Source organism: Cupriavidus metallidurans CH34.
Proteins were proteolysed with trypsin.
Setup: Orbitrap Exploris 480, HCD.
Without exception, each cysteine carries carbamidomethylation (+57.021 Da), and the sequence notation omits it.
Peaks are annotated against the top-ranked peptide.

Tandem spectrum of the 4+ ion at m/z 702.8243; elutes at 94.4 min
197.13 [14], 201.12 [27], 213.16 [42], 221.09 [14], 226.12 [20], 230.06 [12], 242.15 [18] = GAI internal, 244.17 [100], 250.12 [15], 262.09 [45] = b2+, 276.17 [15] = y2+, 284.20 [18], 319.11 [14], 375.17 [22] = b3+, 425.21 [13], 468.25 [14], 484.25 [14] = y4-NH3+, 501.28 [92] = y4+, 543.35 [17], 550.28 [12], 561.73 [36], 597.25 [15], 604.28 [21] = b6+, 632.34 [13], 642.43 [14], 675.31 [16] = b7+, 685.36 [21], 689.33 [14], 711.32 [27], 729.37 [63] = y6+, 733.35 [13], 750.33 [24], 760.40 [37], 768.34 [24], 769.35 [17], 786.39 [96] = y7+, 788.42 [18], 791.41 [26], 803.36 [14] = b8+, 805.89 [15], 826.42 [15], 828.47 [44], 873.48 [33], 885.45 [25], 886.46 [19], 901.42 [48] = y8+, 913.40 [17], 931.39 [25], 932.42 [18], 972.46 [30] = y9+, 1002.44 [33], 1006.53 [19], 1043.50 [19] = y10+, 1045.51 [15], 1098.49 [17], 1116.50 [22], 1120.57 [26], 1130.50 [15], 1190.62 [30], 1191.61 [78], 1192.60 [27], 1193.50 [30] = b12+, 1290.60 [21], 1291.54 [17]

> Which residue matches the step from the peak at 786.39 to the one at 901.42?
The distance between the peaks is 115.03, which fits the residue mass of aspartate (D), 115.03.

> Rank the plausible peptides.
NM[+15.9949]ITGAAQM[+15.9949]DGAILVCSAADGPMPQTR, 99%
Apparently also in the isolation window: EEAHMLGYANYGEVSLVPK, 3+, precursor 703.01. Ions: y2+ 244.17, y5+ 543.35, b7+ 768.34, b8+ 931.39, b9+ 1002.44